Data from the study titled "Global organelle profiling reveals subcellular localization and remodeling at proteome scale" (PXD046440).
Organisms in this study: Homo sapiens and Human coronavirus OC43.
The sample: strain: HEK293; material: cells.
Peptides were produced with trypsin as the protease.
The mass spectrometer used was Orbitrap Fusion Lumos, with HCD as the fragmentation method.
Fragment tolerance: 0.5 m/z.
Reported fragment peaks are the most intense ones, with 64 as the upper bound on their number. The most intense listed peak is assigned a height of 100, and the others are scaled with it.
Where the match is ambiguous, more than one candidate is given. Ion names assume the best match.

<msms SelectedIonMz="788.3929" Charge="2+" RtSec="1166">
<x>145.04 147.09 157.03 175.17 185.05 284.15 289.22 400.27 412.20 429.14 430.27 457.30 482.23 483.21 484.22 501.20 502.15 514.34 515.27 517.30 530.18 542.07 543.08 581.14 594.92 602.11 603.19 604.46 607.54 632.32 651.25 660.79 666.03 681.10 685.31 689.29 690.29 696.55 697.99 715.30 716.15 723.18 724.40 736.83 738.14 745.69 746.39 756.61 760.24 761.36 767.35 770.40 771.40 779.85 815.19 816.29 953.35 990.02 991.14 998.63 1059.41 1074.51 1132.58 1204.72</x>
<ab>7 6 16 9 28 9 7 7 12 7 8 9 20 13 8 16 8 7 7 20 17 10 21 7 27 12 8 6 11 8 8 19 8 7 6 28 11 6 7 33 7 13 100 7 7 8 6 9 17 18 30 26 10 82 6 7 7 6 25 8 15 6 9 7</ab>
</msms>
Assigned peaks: 147.09: y1 +K, 517.30: y4 +ELQ, 632.32: y5 +D, 761.36: y6 +E, 1059.41: b8, 594.92: b9^2 +E, 715.30: b11^2 +LQ, 779.85: precursor-H2O^2
Matches:
1) RRIEEMEDELQK - 99%
Modifications: none
Molecular formula: C64H110N20O24S
Theoretical neutral mass: 1574.7723 Da
Share of listed intensity explained: 23%
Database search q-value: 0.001
Protein's organism: Homo sapiens
Neutral mass: 1574.771 Da
Stretches of unproven order: R1-M6, L10-Q11